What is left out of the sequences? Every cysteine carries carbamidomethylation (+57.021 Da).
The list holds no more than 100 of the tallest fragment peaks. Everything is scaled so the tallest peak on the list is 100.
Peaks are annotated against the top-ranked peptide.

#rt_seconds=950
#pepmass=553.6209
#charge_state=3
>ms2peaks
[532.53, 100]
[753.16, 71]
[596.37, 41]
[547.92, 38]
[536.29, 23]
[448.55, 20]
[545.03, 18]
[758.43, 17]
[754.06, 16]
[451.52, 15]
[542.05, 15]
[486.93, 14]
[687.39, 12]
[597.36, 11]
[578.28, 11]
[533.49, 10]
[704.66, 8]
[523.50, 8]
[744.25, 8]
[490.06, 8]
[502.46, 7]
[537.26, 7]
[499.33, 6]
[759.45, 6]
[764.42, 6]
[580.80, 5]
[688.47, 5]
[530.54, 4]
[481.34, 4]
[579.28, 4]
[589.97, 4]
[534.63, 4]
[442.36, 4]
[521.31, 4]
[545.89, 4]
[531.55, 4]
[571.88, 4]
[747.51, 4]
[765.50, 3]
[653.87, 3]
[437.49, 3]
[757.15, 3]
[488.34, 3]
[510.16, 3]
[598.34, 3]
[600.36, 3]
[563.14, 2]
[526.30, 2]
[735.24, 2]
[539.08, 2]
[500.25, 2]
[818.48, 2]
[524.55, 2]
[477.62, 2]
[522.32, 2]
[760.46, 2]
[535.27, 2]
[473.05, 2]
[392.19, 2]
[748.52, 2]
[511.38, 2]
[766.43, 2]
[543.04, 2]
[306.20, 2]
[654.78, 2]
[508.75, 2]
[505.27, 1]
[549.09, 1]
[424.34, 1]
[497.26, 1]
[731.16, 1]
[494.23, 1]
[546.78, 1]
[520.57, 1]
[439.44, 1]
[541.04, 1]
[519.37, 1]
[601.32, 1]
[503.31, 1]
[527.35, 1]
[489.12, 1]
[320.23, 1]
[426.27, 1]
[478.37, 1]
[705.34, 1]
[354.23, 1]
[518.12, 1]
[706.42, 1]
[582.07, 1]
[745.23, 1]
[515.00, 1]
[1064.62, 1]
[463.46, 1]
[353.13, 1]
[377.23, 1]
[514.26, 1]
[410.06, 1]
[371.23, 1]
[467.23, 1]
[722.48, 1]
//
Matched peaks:
y5	499.33
y6 +T	600.36
y7 +S	687.39
y8 +A	758.43
y9++ +H	448.55
y11++ +PA	532.53
y12++ +D	589.97
y13++ +K	653.87
y14++ +T	704.66
y15++ +P	753.16
b6	596.37
b8 +PA	764.42
b9++ +H	451.52
b10++ +A	486.93
y11-H2O++	523.50
b6-H2O	578.28
prec-H2O+++	547.92
y5 isotope	500.25
b6 isotope	597.36
y6 isotope	601.32
y7 isotope	688.47
y8 isotope	759.45
b8 isotope	765.50
Assignment: GPPTKDPAHASTPPGTK
Probability: 99%
PTMs: none; Monoisotopic mass: 1657.8424 Da; Share of listed intensity explained: 62%; Cleavages seen: 10 of 16; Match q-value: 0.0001

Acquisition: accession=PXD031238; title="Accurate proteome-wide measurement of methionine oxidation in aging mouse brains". The sample under study is from Mus musculus. Conditions of this sample: strain: C57BL/6; material: brain cortex. Digestion enzyme: trypsin. Recorded with CID fragmentation (instrument: Orbitrap Fusion Lumos). Fragment tolerance: 0.5 m/z.